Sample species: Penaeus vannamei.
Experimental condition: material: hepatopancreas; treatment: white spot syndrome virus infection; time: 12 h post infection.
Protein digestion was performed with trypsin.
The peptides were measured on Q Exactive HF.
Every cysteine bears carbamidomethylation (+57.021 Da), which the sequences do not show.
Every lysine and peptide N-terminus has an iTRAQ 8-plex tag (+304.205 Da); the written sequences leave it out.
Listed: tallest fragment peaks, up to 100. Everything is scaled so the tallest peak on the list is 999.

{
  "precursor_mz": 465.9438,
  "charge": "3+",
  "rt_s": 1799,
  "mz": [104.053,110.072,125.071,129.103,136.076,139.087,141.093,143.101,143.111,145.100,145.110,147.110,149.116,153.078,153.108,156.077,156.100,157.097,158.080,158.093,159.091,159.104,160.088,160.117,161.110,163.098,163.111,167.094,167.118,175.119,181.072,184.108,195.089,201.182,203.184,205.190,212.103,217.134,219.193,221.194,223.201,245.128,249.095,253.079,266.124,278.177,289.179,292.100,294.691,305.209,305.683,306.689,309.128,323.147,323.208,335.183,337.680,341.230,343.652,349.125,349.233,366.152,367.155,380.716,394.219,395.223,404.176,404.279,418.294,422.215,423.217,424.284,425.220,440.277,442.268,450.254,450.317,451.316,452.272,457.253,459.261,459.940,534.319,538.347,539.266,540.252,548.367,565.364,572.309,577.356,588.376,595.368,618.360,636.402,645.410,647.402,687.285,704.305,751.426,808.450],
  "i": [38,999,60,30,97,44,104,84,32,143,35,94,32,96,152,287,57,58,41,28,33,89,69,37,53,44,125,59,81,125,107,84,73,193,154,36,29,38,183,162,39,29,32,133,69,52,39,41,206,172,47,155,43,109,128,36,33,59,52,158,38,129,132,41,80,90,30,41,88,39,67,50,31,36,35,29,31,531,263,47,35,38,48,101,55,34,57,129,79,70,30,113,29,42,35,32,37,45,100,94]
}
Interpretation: FLADGHK - very strong, 99%
Modifications: only the fixed ones; Elemental formula: C50[13C]14H102N16[15N]2O16; Calculated mass: 1394.8132 Da; Precursor error: -2.6 ppm; Intensity explained: 30%; Bond coverage: 6 of 6; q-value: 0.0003; Organism: Penaeus vannamei; Precursor neutral mass: 1394.810 Da
What each peak is:
110.072 → immonium H
294.691 → y2++
323.208 → y3++
380.716 → y4++
424.284 → a1+
451.316 → y1+
452.272 → b1+
459.940 → p-H2O+++
565.364 → b2+
588.376 → y2+
636.402 → b3+
751.426 → b4+
808.450 → b5+